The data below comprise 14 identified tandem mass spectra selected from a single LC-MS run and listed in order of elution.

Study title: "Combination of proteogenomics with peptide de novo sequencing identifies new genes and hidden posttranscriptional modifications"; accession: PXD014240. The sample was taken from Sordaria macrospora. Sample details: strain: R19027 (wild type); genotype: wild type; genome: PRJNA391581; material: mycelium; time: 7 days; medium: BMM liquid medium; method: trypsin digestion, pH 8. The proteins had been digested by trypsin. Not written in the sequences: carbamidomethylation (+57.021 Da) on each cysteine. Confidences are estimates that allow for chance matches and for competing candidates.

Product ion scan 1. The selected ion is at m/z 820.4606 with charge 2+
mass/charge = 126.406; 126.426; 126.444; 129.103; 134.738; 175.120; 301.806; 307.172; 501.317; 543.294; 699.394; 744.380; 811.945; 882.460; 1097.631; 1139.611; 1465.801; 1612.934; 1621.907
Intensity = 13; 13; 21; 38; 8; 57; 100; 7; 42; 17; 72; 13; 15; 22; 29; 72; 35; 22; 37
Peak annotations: y1 (175.120), y4 (501.317), y9 (1097.631), y12++ (699.394), b5 (543.294), b8 (882.460), b10 (1139.611), b13 (1465.801), p-NH3++ (811.945)
Plausible peptides:
1. IESGRPIEKEPTKR (prob. 90%)
Molecular formula: C70H122N22O23
Intensity explained: 57%

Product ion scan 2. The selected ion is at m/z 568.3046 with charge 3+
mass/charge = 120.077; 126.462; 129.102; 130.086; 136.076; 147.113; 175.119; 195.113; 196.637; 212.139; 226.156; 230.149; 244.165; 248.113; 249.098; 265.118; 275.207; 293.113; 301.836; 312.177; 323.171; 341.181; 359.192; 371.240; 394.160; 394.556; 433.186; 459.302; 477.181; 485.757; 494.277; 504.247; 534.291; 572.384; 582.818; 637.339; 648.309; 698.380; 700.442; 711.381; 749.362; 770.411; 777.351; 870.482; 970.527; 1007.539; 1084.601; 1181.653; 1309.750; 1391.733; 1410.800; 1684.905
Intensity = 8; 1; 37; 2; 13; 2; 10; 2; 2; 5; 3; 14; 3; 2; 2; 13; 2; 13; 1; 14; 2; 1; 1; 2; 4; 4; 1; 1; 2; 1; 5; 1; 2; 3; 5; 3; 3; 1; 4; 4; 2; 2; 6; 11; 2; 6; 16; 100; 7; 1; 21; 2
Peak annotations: y1 (175.119), y2 (312.177), y5 (637.339), y8++ (494.277), y9 (1084.601), y10 (1181.653), y11 (1309.750), y12 (1410.800), b2 (293.113), b3 (394.160), b12 (1391.733), y8-NH3 (970.527), y9-NH3++ (534.291), y10-NH3++ (582.818), b4-H2O (504.247), a2 (265.118), int. PP (195.113), int. TK-H2O (212.139), int. KP (226.156), int. TK (230.149), int. ETK-H2O (341.181), int. ETK (359.192), immonium Y (136.076)
Plausible peptides:
1. YETKPPPPRPVEHR (prob. 99%)
Molecular formula: C77H119N23O21
Intensity explained: 69%

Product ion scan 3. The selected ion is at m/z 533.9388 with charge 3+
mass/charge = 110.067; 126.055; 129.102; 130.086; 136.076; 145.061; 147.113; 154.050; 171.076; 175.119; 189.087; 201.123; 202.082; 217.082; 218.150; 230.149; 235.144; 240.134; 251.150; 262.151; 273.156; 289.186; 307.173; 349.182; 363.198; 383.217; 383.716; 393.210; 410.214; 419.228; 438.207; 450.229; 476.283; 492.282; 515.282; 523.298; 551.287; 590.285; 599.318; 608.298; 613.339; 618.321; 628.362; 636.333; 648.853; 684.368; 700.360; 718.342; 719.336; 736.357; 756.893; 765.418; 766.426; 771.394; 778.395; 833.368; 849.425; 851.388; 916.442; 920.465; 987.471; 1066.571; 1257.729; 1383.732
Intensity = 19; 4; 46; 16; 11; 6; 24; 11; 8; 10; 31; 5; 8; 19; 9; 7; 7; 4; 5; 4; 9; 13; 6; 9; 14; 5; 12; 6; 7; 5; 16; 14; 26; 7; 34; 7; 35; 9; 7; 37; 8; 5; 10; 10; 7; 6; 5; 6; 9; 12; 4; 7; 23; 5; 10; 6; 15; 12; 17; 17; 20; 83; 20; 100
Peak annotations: y1 (175.119), y2 (262.151), y3 (363.198), y4 (476.283), y5 (613.339), y5++ (307.173), y6 (684.368), y10++ (599.318), y11++ (648.853), y12 (1383.732), y13++ (756.893), b2 (217.082), b8 (916.442), b9 (987.471), a2 (189.087)
Plausible peptides:
1. SESVVREEAHLTSR (prob. 99%)
Molecular formula: C65H110N22O25
Intensity explained: 29%

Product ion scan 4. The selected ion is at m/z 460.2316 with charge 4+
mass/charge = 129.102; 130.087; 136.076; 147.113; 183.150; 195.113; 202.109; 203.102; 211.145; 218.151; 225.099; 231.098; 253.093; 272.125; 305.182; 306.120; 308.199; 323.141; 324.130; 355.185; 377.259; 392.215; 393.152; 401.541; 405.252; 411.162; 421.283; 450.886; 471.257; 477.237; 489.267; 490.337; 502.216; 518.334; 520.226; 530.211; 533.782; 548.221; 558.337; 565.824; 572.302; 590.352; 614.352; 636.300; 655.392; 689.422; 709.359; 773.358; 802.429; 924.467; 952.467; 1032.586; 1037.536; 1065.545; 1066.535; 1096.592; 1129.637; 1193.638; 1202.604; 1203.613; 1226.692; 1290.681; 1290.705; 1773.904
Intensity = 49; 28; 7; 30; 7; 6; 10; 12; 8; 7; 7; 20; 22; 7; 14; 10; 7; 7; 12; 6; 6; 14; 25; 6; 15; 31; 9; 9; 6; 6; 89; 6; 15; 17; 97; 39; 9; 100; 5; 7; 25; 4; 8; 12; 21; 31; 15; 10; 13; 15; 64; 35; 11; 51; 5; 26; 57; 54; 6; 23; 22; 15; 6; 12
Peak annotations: y1 (147.113), y2 (218.151), y3 (305.182), y4 (392.215), y5 (489.267), y6 (636.300), y7 (773.358), y10 (1096.592), y11 (1193.638), y12 (1290.681), b2 (253.093), b3 (324.130), b4 (411.162), b5 (548.221), b6++ (323.141), b9 (952.467), b10 (1065.545), b11 (1202.604), b11+++ (401.541), y1-H2O (129.102), y1-NH3 (130.087), y5-H2O (471.257), y6-CH4SO (572.302), y7-CH4SO (709.359), y10-CH4SO (1032.586), y11-CH4SO (1129.637), y12-CH4SO (1226.692), b3-H2O (306.120), b4-H2O (393.152), b5-H2O (530.211), a2 (225.099), a5 (520.226), a9 (924.467), int. PL-CO (183.150), int. PP (195.113), int. PL (211.145), int. PSS (272.125), int. PPL (308.199), int. PPPL (405.252), int. PPLI (421.283), int. PPPLI (518.334), int. PPLIH (558.337), int. PPPLIH (655.392)
Plausible peptides:
1. HDASHPPPLIHM[Oxidation]PSSAK (prob. 99%)
Molecular formula: C80H124N24O24S
Intensity explained: 83%

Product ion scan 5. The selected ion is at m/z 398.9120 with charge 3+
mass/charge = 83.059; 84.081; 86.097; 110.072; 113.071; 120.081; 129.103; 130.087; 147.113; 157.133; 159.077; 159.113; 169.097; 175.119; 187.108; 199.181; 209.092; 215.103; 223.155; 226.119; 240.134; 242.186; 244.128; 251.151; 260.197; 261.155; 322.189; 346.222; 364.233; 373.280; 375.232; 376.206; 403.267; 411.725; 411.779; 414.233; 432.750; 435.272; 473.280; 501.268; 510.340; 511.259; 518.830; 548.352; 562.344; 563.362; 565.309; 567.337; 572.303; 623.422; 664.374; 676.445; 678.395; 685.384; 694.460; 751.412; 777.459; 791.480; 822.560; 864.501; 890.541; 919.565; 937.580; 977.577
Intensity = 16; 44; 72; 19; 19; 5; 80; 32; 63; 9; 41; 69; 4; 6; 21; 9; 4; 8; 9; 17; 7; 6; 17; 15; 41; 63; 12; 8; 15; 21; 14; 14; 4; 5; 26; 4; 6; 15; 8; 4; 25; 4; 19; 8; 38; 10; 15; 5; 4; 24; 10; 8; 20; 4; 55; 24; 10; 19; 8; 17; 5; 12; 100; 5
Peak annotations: y1 (147.113), y2 (260.197), y3 (373.280), y4 (510.340), y5 (623.422), y6 (694.460), y7 (822.560), y7++ (411.779), y8 (937.580), y9++ (518.830), y9+++ (346.222), y10++ (562.344), y10+++ (375.232), b2 (159.077), b5 (501.268), b6 (572.303), b7 (685.384), b8++ (411.725), y1-H2O (129.103), y1-NH3 (130.087), y2-H2O (242.186), y7-NH3++ (403.267), y8-H2O (919.565), b3-H2O (240.134), int. SV-CO (159.113), int. SV-H2O (169.097), int. SV (187.108), int. VD (215.103), int. LH-CO (223.155), int. DK (244.128), int. LH (251.151), int. ALH (322.189), int. LHI (364.233), int. VDKA (414.233), int. ALHI (435.272), immonium K-NH3 (84.081), immonium L/I (86.097), immonium H (110.072)
Plausible peptides:
1. ASVDKALHIIK (prob. 99%)
Molecular formula: C54H95N15O15
Intensity explained: 74%

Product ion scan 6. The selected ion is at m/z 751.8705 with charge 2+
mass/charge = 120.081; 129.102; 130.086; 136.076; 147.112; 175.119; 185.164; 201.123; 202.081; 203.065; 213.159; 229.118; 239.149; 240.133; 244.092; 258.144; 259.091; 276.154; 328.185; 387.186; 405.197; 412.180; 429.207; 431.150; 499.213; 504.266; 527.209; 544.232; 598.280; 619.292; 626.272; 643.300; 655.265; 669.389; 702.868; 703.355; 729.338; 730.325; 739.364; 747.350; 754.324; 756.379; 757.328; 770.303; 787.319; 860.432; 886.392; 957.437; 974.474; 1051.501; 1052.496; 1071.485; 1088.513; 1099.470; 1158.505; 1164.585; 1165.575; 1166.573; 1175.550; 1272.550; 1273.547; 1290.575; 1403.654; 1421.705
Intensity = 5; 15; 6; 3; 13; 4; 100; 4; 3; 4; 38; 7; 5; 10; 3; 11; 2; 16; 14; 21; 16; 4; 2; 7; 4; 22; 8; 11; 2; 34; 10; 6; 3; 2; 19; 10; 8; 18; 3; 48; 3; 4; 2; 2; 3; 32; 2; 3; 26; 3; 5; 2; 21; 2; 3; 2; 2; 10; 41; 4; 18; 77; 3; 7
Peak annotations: y1 (147.112), y2 (276.154), y3 (405.197), y4 (504.266), y5 (619.292), y6 (747.350), y7 (860.432), y8 (974.474), y9 (1088.513), y10 (1175.550), y11 (1290.575), y12 (1403.654), b2 (213.159), b3 (328.185), b6 (643.300), b7 (756.379), y1-H2O (129.102), y1-NH3 (130.086), y2-H2O (258.144), y3-H2O (387.186), y6-H2O (729.338), y6-NH3 (730.325), y9-NH3 (1071.485), y11-NH3 (1273.547), b6-NH3 (626.272), b7-NH3 (739.364), a2 (185.164), int. LD-CO (201.123), int. SN (202.081), int. DS (203.065), int. LD (229.118), int. QD (244.092), int. EE (259.091), int. SNNI (429.207), int. DSNN (431.150)
Plausible peptides:
1. VLDSNNIQDVEEK (prob. 99%)
Molecular formula: C62H103N17O26
Intensity explained: 82%

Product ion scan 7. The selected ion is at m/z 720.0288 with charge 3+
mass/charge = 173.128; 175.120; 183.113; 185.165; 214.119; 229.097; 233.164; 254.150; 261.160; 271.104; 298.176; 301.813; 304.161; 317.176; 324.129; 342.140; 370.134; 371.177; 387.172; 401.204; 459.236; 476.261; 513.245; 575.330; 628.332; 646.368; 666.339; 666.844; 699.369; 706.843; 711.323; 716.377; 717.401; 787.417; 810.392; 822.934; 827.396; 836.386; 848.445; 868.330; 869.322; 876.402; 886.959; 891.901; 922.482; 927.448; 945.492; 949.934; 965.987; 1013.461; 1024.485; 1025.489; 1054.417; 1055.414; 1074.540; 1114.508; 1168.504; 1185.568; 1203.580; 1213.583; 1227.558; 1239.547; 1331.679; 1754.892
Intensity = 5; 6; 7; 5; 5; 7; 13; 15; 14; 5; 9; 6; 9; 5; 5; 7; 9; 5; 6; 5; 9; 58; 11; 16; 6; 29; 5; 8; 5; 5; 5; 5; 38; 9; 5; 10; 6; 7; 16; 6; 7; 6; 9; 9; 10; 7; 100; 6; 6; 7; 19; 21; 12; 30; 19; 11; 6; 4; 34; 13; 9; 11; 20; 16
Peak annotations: y1 (175.120), y4 (476.261), y5 (575.330), y6 (646.368), y7 (717.401), y8 (848.445), y9 (945.492), y10 (1074.540), y11 (1203.580), y12 (1331.679), y12++ (666.339), b10 (827.396), b13 (1213.583), y4-NH3 (459.236), y11-H2O (1185.568), y17-NH3 (1754.892), b5-NH3 (370.134), int. AAA (214.119), int. VPG (254.150), int. PMAA (371.177)
Plausible peptides:
1. GGNSAQAAAVKEEPMAAVPGFR (prob. 99%)
Molecular formula: C92H148N28O30S
Intensity explained: 53%

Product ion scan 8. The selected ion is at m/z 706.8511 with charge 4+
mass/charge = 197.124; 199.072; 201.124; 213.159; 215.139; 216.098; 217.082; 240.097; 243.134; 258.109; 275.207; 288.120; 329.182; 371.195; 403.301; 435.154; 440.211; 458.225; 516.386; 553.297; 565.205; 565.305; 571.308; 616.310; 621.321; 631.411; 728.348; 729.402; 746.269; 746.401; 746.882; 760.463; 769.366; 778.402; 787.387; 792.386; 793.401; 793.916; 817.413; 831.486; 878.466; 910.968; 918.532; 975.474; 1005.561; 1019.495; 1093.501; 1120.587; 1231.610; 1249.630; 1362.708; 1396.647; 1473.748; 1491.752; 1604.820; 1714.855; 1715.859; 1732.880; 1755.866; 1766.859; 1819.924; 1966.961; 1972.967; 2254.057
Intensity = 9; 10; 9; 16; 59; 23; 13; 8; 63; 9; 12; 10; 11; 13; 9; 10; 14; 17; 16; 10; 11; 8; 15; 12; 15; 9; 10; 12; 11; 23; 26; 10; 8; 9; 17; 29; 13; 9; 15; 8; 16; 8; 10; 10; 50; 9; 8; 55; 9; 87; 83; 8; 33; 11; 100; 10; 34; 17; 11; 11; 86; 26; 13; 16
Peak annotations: y2 (275.207), y3 (403.301), y4 (516.386), y5 (631.411), y6 (760.463), y7 (831.486), y8 (918.532), y9 (1005.561), y10 (1120.587), y11 (1249.630), y12 (1362.708), y13 (1491.752), y14 (1604.820), y15 (1732.880), y16 (1819.924), y17 (1966.961), y18++ (1019.495), y20 (2254.057), b2 (243.134), b3 (371.195), b4 (458.225), b5 (571.308), b7 (787.387), y11-H2O (1231.610), y11-H2O++ (616.310), y13-H2O (1473.748), y14-H2O++ (793.916), y15-H2O (1714.855), y15-NH3 (1715.859), y17-NH3++ (975.474), b4-H2O (440.211), b5-H2O (553.297), b7-H2O (769.366), a2 (215.139), int. SE-H2O (199.072), int. SL (201.124), int. QS (216.098), int. SE (217.082), int. EQ-H2O (240.097), int. EQ (258.109), int. SEA (288.120), int. QSL (329.182), int. SEAM[Oxidation] (435.154)
Plausible peptides:
1. IEQSLSEAM[Oxidation]SQLEIEDSSAEDLKKK (prob. 99%)
Molecular formula: C117H198N30O48S
Intensity explained: 79%

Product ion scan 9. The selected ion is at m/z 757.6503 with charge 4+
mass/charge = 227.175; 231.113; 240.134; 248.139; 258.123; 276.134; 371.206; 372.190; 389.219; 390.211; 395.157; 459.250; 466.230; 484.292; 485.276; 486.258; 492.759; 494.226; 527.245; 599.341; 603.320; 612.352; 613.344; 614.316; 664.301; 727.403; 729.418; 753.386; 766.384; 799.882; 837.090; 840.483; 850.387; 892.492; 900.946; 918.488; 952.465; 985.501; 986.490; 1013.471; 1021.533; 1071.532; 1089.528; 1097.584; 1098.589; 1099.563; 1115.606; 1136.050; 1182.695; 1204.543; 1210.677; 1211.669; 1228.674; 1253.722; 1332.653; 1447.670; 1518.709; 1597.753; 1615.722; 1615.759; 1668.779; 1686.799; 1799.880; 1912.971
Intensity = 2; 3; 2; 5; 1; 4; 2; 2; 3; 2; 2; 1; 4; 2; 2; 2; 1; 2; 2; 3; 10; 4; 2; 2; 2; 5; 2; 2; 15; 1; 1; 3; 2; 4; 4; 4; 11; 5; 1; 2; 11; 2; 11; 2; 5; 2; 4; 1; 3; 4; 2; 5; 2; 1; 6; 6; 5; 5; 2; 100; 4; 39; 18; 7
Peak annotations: y3 (390.211), y6 (603.320), y7 (766.384), y8 (952.465), y9 (1089.528), y10 (1204.543), y11 (1332.653), y12 (1447.670), y13 (1518.709), y14 (1615.759), y15 (1686.799), y16 (1799.880), y17 (1912.971), b2 (276.134), b3 (389.219), b9 (1115.606), y14-H2O (1597.753), y14-NH3++ (799.882), y15-H2O (1668.779), b2-H2O (258.123), b3-H2O (371.206), b3-NH3 (372.190), b4-H2O (484.292), b4-NH3 (485.276), b5-H2O (612.352), b8-NH3 (985.501), b8-H2O++ (492.759), b9-H2O (1097.584), b9-NH3 (1098.589), b10-H2O (1210.677), b10-NH3 (1211.669), a2 (248.139), p-NH3++++ (753.386), int. II (227.175), int. APA (240.134), int. KEDL (486.258), int. PADKD (527.245), int. PADKDH (664.301)
Plausible peptides:
1. QFIIQKEDLLLAPADKDHWYGGVQSR (prob. 99%)
Molecular formula: C138H211N37O40
Intensity explained: 81%

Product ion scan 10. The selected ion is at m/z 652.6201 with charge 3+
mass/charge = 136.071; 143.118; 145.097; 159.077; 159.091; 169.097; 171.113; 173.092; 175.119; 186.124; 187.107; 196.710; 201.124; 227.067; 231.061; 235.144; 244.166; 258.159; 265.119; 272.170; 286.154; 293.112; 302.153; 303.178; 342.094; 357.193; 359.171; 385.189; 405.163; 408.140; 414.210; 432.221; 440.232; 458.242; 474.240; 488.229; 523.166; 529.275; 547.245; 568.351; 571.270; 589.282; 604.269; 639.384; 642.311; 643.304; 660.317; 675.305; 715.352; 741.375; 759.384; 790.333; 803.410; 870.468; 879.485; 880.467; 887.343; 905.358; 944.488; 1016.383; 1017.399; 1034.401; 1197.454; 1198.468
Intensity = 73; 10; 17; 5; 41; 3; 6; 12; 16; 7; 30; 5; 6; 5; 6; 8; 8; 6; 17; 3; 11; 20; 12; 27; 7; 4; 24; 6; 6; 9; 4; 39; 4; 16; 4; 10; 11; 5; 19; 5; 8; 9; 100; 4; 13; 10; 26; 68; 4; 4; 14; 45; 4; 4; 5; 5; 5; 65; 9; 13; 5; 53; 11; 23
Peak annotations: y1 (175.119), y2 (303.178), y3 (432.221), y4 (547.245), y5 (604.269), y6 (675.305), y7 (790.333), y8 (905.358), y9 (1034.401), y10 (1197.454), b2 (173.092), b3 (359.171), b4 (458.242), b5 (589.282), b6 (660.317), b7 (759.384), y2-NH3 (286.154), y3-H2O (414.210), y4-H2O++ (265.119), y8-H2O (887.343), y9-H2O (1016.383), b4-H2O (440.232), b5-H2O (571.270), b6-H2O (642.311), b7-H2O (741.375), a2 (145.097), int. AV-CO (143.118), int. AV (171.113), int. DD (231.061), int. YE (293.112), int. VMA (302.153), int. AWV (357.193), int. YED (408.140), int. AWVM (488.229), int. YEDD (523.166), immonium W (159.091)
Plausible peptides:
1. TAWVMAVYEDDAGDEQR (prob. 99%)
Molecular formula: C83H122N22O31S
Intensity explained: 74%

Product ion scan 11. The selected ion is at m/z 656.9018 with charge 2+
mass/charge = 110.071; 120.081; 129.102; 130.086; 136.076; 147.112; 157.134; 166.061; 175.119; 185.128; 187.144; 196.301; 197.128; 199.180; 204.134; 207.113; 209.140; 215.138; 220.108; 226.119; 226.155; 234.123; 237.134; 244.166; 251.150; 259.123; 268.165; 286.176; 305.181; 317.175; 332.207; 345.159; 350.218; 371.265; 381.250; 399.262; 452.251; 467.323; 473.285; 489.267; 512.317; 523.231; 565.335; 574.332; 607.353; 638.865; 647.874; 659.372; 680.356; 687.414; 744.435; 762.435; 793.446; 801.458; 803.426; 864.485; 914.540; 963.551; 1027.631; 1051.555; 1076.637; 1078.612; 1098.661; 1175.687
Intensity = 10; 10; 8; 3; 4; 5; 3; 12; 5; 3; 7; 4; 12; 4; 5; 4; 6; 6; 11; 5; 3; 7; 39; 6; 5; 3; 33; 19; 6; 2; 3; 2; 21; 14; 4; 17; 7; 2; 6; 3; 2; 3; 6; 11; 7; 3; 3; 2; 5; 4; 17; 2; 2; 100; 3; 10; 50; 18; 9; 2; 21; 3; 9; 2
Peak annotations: y1 (175.119), y5 (473.285), y6 (574.332), y7 (687.414), y8 (744.435), y9 (801.458), y10 (914.540), y11 (1027.631), y12 (1098.661), b2 (215.138), b3 (286.176), b4 (399.262), b2-H2O (197.128), b3-H2O (268.165), b4-H2O (381.250), a2 (187.144), a4 (371.265), int. AL-CO (157.134), int. AL (185.128)
Plausible peptides:
1. LTALIGGLTGAVAR (prob. 99%)
Molecular formula: C58H105N17O17
Intensity explained: 52%

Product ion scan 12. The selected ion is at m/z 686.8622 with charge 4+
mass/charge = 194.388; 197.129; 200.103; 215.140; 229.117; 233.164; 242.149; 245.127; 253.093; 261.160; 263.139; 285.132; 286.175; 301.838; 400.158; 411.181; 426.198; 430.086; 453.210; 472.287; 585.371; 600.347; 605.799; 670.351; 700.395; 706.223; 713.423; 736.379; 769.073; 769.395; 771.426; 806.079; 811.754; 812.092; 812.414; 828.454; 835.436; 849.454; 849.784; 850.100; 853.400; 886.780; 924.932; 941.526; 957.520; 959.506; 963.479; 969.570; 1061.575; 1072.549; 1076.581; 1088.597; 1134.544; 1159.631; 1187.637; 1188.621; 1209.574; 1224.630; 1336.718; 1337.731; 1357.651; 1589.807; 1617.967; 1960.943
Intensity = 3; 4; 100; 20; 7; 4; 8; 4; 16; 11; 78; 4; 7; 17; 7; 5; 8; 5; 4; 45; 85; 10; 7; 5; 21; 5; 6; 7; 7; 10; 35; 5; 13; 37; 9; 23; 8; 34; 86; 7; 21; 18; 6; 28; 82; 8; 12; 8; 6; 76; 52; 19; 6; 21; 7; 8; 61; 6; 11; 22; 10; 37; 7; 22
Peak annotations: y4 (472.287), y5 (585.371), y6 (700.395), y7 (771.426), y8 (957.520), y9 (1072.549), b2 (200.103), y2-NH3 (245.127), b10-NH3 (959.506), int. FHD (400.158)
Plausible peptides:
1. AQLQGRPGPAALDIFHDWADLPISR (prob. 90%)
Molecular formula: C124H190N36O35
Intensity explained: 35%

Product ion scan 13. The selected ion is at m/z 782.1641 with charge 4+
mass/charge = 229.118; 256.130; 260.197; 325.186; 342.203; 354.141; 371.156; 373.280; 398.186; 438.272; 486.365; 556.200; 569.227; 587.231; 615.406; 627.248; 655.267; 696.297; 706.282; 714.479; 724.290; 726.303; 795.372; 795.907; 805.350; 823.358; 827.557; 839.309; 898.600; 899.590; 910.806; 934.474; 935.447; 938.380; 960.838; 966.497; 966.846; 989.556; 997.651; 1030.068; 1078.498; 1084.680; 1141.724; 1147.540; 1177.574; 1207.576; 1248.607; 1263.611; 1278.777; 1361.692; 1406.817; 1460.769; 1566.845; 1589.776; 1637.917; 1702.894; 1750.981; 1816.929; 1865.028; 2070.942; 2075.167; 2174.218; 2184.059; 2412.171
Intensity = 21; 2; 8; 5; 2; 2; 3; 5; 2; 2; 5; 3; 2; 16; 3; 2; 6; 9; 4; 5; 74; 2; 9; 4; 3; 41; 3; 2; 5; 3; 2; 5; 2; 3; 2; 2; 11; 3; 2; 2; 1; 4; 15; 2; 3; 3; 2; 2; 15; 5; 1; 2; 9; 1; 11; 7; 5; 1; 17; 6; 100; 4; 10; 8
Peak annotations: y2 (260.197), y3 (373.280), y4 (486.365), y5 (615.406), y6 (714.479), y7 (827.557), y8 (898.600), y9 (997.651), y10 (1084.680), y11 (1141.724), y12 (1278.777), y13 (1406.817), y14 (1566.845), y15 (1637.917), y16 (1750.981), y17 (1865.028), y18++ (989.556), y19 (2075.167), y20 (2174.218), y27+++ (966.497), b2 (229.118), b23 (2412.171), int. PAS (256.130), int. PLN (325.186), int. IVE (342.203), int. TDH (354.141), int. DPAS (371.156), int. PLNL (438.272), int. PASDTD (587.231)
Plausible peptides:
1. IDPASDTDHVPLNLACQHGSVAIVELLLK (prob. 99%)
Molecular formula: C137H225N37O44S
Intensity explained: 54%

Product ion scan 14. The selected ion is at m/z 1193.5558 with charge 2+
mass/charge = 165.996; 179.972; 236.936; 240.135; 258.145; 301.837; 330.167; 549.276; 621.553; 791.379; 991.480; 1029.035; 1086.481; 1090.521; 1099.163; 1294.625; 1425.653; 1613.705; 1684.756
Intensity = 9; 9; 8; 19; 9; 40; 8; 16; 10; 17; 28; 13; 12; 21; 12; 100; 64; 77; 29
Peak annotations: y5 (549.276), y7 (791.379), y9 (991.480), y10 (1090.521), y12 (1294.625), y13 (1425.653), y15 (1613.705), y16 (1684.756), b3 (258.145), b3-H2O (240.135)
Plausible peptides:
1. GTVLDTDAGMMGFVAEELMEAAK (prob. 90%)
Molecular formula: C101H164N24O36S3
Intensity explained: 76%